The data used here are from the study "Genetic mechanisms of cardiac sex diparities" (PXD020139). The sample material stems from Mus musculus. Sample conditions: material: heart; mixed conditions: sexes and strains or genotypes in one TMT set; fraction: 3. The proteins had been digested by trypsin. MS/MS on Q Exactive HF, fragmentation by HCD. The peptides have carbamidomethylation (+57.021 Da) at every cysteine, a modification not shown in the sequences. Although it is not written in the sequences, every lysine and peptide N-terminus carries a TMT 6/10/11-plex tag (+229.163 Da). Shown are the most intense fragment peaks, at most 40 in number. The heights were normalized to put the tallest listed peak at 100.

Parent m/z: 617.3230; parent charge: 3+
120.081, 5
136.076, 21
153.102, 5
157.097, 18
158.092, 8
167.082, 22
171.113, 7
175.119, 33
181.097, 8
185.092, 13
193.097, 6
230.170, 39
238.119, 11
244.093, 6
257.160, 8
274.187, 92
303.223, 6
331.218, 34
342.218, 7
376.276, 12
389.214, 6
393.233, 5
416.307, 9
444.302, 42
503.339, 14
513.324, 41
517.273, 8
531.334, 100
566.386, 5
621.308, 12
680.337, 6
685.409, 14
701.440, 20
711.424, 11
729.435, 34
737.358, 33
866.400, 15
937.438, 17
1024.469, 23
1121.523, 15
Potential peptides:
  TLSPTPSAEGYQDVR (firm, 99%)
Modified residues: only the fixed ones; Calculated mass: 1848.9420 Da; Intensity explained: 88%; Taxon: Mus musculus
Explained peaks: b3 at 531.334, y2 at 274.187, b2 at 444.302, b3-H2O at 513.324, cleaved tag at 230.170, b1 at 331.218, b5 at 729.435, y6 at 737.358, y1 at 175.119, y9 at 1024.469, int SP-H2O at 167.082, imm Y at 136.076, a5 at 701.440, int SP-CO at 157.097, y8 at 937.438, y10 at 1121.523, y7 at 866.400, a3 at 503.339, int SP at 185.092, b5-H2O at 711.424, a2 at 416.307, y1-NH3 at 158.092, y4 at 517.273, y2-NH3 at 257.160, int QD at 244.093, a1 at 303.223, y3 at 389.214, y5 at 680.337